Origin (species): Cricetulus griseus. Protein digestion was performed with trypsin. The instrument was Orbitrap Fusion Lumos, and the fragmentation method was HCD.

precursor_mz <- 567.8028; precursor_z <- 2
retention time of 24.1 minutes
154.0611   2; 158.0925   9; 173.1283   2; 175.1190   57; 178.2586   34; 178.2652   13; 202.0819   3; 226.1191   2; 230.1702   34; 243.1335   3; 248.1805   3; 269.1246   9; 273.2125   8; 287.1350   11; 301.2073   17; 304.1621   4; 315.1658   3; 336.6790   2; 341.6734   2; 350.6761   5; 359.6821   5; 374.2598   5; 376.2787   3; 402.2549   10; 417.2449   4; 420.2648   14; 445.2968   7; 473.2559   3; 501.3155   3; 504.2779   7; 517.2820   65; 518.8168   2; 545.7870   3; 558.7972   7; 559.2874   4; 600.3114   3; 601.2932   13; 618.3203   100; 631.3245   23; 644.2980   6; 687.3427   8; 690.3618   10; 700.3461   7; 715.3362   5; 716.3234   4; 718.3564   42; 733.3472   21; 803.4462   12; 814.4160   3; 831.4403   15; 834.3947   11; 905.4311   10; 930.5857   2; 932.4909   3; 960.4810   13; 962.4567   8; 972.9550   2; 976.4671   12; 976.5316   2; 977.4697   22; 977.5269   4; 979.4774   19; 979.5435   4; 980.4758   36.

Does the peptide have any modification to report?
Yes, this peptide has a TMT 6/10/11-plex tag on the N-terminus and deamidation on N3.

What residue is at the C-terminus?
Arginine, R.

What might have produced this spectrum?
(+229.16)-ATN(+0.98)NSLER
Match probability: 99%
Close rivals: none

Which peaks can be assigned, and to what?
  175.1190 y1
  304.1621 y2
  417.2449 y3
  504.2779 y4
  618.3203 y5
  733.3472 y6
  834.3947 y7
  301.2073 b1
  402.2549 b2
  517.2820 b3
  631.3245 b4
  718.3564 b5
  831.4403 b6
  960.4810 b7
  158.0925 y1-NH3
  287.1350 y2-NH3
  600.3114 y5-H2O
  601.2932 y5-NH3
  715.3362 y6-H2O
  716.3234 y6-NH3
  700.3461 b5-H2O
  814.4160 b6-NH3
  273.2125 a1
  374.2598 a2
  690.3618 a5
  803.4462 a6
  932.4909 a7
  558.7972 prec-H2O++
  559.2874 prec-NH3++
  202.0819 internal NS
  243.1335 internal LE
  315.1658 internal NSL
  230.1702 intact tag

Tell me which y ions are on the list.
y1, y2, y3, y4, y5, y6 and y7.